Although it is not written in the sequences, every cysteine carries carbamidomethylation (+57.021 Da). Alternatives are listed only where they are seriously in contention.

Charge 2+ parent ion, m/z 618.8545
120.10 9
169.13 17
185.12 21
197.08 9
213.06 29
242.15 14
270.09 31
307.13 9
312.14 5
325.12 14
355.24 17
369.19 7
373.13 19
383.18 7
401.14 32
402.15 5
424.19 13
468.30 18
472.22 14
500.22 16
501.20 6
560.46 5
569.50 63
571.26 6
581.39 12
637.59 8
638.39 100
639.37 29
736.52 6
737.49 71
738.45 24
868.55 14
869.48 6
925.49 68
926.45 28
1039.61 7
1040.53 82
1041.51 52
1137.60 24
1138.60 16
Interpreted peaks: 185.12 = y1, 242.15 = y2, 355.24 = y3, 468.30 = y4, 581.39 = y5, 638.39 = y6, 737.49 = y7, 868.55 = y8, 925.49 = y9, 1040.53 = y10, 1137.60 = y11, 569.50 = y11^2, 197.08 = b2, 312.14 = b3, 369.19 = b4, 500.22 = b5, 560.46 = y11-H2O^2, 169.13 = a2, 472.22 = a5, 571.26 = a6, 501.20 = b5+i, 639.37 = y6+i, 738.45 = y7+i, 869.48 = y8+i, 926.45 = y9+i, 1041.51 = y10+i, 1138.60 = y11+i
Match: VPDGMVGLIIGR[Label:13C(6)15N(4)] - secure
Molecular formula: C48[13C]6H95N11[15N]4O15S; Theoretical neutral mass: 1235.6935 Da; Precursor error: +0.7 ppm; Matched intensity: 80%; Bonds covered: 11 of 11; From protein: Far upstream element-binding protein 2 (KHSRP, Q92945); Protein positions: 151-162; Species: Homo sapiens; Measured neutral mass: 1235.694 Da; Residues the ladder does not order: none

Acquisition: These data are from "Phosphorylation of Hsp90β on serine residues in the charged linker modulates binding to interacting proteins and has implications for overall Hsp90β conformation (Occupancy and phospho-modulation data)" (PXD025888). The biological material was derived from Homo sapiens. Tandem mass spectra were obtained on Orbitrap Fusion. Fragments were measured at unit resolution, so match them within 0.5 m/z.